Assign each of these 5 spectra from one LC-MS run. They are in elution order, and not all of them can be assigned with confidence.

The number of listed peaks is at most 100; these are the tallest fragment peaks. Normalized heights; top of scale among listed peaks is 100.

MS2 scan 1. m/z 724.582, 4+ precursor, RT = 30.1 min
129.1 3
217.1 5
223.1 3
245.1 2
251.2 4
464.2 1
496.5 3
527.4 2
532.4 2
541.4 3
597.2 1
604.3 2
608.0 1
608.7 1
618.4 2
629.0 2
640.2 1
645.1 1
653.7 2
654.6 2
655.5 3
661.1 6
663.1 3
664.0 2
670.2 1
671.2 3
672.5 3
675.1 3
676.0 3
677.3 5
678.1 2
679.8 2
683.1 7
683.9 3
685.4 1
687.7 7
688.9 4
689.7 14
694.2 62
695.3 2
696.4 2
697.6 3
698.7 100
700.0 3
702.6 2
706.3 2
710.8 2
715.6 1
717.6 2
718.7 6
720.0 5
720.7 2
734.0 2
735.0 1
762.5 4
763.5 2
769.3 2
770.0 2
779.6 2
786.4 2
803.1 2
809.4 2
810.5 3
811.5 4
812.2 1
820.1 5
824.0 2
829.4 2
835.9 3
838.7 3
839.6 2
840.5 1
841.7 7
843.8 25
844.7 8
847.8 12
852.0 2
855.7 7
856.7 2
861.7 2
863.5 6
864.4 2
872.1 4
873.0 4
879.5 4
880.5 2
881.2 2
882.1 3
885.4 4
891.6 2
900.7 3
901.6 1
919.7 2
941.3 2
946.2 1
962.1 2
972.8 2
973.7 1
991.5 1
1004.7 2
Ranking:
1. HLDAC(cam)ETM(cam)GNATAIC(cam)SDKTGTLTTNR (prob. 0.70)
Observed mass: 2894.299 Da
Fragment assignments: 762.5 -> y7, 863.5 -> y8, 734.0 -> y13(2+), 820.1 -> y15(2+), 855.7 -> y16(2+), 251.2 -> b2, 763.5 -> y7 isotope, 864.4 -> y8 isotope

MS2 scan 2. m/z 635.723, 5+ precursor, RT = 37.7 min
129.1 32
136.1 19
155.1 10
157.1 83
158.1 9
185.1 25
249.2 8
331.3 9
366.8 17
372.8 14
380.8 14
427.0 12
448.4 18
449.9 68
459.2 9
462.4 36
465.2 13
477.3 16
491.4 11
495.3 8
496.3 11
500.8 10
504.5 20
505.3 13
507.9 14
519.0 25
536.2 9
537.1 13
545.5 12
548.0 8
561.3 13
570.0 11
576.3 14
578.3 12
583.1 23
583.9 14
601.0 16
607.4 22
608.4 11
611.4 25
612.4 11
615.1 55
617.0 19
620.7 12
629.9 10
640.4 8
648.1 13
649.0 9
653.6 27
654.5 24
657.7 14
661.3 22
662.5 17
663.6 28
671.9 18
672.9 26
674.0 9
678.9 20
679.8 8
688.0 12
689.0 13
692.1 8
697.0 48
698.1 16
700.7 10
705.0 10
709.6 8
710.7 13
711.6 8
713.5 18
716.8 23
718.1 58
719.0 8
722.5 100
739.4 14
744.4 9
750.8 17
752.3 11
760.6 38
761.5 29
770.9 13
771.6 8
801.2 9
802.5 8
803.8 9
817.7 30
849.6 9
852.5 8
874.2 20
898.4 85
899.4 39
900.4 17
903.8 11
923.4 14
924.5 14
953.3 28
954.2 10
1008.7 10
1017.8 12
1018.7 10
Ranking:
1. ALSDHHVYLEGTLLKPNM(cam)VTPGHAC(cam)TQK (prob. 0.65)
Observed mass: 3173.579 Da
Fragment assignments: 536.2 -> y4, 607.4 -> y5, 744.4 -> y6, 898.4 -> y8, 449.9 -> y8(2+), 185.1 -> b2, 661.3 -> b6, 331.3 -> b6(2+), 380.8 -> b7(2+), 923.4 -> b8, 462.4 -> b8(2+), 519.0 -> b9(2+), 129.1 -> y1-H2O, 157.1 -> a2, 136.1 -> Y immonium, 608.4 -> y5 isotope, 899.4 -> y8 isotope

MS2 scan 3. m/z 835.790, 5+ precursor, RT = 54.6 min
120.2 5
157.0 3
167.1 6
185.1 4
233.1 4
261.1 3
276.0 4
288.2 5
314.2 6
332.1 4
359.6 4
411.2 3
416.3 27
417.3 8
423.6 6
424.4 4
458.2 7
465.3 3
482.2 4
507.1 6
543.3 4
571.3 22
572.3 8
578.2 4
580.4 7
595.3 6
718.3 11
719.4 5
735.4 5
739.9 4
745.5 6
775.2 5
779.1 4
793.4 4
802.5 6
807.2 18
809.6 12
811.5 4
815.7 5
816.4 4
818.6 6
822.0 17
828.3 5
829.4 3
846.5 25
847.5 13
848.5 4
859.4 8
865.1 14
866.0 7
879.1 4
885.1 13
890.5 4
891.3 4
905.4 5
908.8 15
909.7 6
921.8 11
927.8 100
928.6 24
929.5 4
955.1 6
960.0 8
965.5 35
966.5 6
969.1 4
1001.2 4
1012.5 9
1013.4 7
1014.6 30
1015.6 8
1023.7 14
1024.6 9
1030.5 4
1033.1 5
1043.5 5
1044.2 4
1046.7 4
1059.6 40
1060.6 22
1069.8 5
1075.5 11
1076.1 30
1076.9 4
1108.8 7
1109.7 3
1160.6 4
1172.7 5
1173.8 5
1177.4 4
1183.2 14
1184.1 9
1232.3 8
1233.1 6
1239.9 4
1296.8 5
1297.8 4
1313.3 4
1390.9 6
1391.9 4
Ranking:
1. C(cam)PEALFQPSFLGMESC(cam)GIH(cam)ETTFNSIMKC(cam)DVDIRK (prob. 0.15)
2. C(cam)PEALFQPSFLGM(cam)ESC(cam)GIHETTFNSIMKC(cam)DVDIRK (prob. 0.10)
3. C(cam)PEALFQPSFLGMESC(cam)GIHETTFNSIM(cam)KC(cam)DVDIRK (prob. 0.05)
The peaks do not settle the modification site.
Observed mass: 4173.914 Da
Fragment assignments, assuming the first: 416.3 -> y3, 745.5 -> y6, 905.4 -> y7, 1076.1 -> y17(2+), 458.2 -> b4, 571.3 -> b5, 718.3 -> b6, 846.5 -> b7, 1030.5 -> b9, 1177.4 -> b10, 927.8 -> b16(2+), 1232.3 -> y20-H2O(2+), 1012.5 -> b9-H2O, 417.3 -> y3 isotope, 572.3 -> b5 isotope, 719.4 -> b6 isotope, 847.5 -> b7 isotope

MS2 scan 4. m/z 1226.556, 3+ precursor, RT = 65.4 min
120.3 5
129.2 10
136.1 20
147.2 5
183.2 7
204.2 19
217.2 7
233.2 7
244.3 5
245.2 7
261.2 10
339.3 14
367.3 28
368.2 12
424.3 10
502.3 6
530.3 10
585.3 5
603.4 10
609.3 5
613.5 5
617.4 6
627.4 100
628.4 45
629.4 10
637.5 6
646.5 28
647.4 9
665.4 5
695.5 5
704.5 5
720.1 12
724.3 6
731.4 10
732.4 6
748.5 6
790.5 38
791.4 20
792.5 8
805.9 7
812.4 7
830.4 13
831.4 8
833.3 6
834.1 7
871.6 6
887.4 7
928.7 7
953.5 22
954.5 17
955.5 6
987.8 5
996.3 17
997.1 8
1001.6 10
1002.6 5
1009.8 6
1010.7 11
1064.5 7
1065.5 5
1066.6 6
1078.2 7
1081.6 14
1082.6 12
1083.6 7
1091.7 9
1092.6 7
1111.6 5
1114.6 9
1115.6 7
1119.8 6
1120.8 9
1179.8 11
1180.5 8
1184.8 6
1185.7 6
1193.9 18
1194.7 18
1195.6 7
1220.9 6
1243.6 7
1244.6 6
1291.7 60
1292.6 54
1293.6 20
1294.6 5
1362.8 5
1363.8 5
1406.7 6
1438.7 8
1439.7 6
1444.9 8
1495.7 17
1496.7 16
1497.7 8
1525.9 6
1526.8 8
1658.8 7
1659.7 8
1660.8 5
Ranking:
1. DEDKDKVGN(deam)IEYFGMGGYYGFPLQYYPYYGK (prob. 0.30)
2. DEDKDKVGNIEYFGMGGYYGFPLQ(deam)YYPYYGK (prob. 0.20)
3. DEDKDKVGNIEYFGMGGYYGFPLQYYPYYGK as its M+1 isotope (prob. 0.10)
Observed mass: 3676.646 Da
Fragment assignments, assuming the first: 147.2 -> y1, 204.2 -> y2, 367.3 -> y3, 530.3 -> y4, 627.4 -> y5, 790.5 -> y6, 953.5 -> y7, 1081.6 -> y8, 1194.7 -> y9, 1291.7 -> y10, 646.5 -> y10(2+), 1438.7 -> y11, 720.1 -> y11(2+), 1495.7 -> y12, 748.5 -> y12(2+), 1658.8 -> y13, 245.2 -> b2, 603.4 -> b5, 731.4 -> b6, 830.4 -> b7, 887.4 -> b8, 704.5 -> b12(2+), 1010.7 -> b18(2+), 1120.8 -> b20(2+), 1193.9 -> b21(2+), 1444.9 -> b25(2+), 129.2 -> y1-H2O, 609.3 -> y5-H2O, 585.3 -> b5-H2O, 812.4 -> b7-H2O, 1001.6 -> b18-H2O(2+), 217.2 -> a2, 120.3 -> F immonium, 136.1 -> Y immonium, 628.4 -> y5 isotope, 732.4 -> b6 isotope, 791.4 -> y6 isotope, 831.4 -> b7 isotope, 954.5 -> y7 isotope, 1082.6 -> y8 isotope, 1195.6 -> y9 isotope, 1292.6 -> y10 isotope, 1439.7 -> y11 isotope, 1496.7 -> y12 isotope

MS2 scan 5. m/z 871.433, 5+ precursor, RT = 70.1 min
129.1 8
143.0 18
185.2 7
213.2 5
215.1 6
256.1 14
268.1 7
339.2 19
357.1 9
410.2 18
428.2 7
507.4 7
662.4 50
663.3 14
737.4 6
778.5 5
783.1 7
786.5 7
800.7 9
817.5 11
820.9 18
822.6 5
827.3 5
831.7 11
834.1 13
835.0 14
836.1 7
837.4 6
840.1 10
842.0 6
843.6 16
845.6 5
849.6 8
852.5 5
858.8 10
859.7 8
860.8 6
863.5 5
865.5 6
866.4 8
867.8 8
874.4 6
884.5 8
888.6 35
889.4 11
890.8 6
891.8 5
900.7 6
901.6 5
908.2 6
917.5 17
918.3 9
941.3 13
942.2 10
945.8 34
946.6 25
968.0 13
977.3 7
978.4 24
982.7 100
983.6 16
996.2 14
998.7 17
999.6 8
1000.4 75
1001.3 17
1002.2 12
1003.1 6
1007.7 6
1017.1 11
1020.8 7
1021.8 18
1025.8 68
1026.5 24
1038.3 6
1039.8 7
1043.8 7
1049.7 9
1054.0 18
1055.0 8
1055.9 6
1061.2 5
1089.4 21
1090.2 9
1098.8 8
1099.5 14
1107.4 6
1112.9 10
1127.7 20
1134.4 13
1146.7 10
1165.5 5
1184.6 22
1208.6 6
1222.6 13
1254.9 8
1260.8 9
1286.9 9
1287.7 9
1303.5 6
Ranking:
1. (carb)-VITAFNDGLNHLDSLKGTFASLSELHC(cam)DKLHVDPENFR (prob. 0.80)
Observed mass: 4352.129 Da
Fragment assignments: 662.4 -> y5, 834.1 -> y13(2+), 998.7 -> y16(2+), 1134.4 -> y19(2+), 1286.9 -> y22(2+), 1089.4 -> y28(3+), 143.0 -> b1, 256.1 -> b2, 357.1 -> b3, 428.2 -> b4, 1287.7 -> b24(2+), 339.2 -> b3-H2O, 410.2 -> b4-H2O, 1208.6 -> b11-NH3, 663.3 -> y5 isotope

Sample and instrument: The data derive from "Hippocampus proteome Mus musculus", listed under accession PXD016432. Organism of origin: Mus musculus. The digesting enzyme was trypsin. The spectra come from Orbitrap Fusion ETD, and fragmentation was by HCD. Low-resolution MS/MS; allow 0.5 m/z on fragment masses.